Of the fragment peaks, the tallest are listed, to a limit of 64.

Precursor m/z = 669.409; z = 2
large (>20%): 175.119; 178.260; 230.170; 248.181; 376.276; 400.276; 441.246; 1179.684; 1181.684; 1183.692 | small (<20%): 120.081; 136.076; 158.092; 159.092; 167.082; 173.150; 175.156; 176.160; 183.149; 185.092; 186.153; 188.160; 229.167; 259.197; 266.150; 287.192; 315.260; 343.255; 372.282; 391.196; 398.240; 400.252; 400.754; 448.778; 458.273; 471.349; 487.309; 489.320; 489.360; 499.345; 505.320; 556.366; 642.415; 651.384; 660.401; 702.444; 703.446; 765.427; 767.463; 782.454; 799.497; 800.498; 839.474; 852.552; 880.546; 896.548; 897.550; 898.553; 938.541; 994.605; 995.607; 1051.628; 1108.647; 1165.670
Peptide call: (+229.16)-GLVGNPLPSVR
Conf.: 99%
Modified residues: a TMT 6/10/11-plex tag on the N-terminus; Formula: C57[13C]4H105N16[15N]O16; Theoretical neutral mass: 1336.8030 Da; Explained intensity: 45%; Bond coverage: 7 of 10; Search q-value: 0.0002; Precursor neutral mass: 1336.803 Da
Ion assignments:
m/z 158.092: y1-NH3
m/z 175.119: y1
m/z 230.170: whole tag
m/z 259.197: a1
m/z 287.192: b1
m/z 372.282: a2
m/z 400.276: b2
m/z 441.246: y4-NH3
m/z 458.273: y4
m/z 471.349: a3
m/z 499.345: b3
m/z 556.366: b4
m/z 651.384: y6-NH3
m/z 660.401: parent-H2O²⁺
m/z 765.427: y7-NH3
m/z 767.463: b6
m/z 782.454: y7
m/z 839.474: y8
m/z 852.552: a7
m/z 880.546: b7
m/z 938.541: y9
m/z 1051.628: y10

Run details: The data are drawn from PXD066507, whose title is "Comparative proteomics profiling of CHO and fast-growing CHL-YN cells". Organism: Cricetulus griseus. Conditions of this sample: tmt channels: CHO-K1-IgG cells, CHL-YN-IgG cells, lung tissue (triplicates); fraction: 12. Digested with trypsin. Fragment spectra were generated by HCD and measured on Orbitrap Fusion Lumos.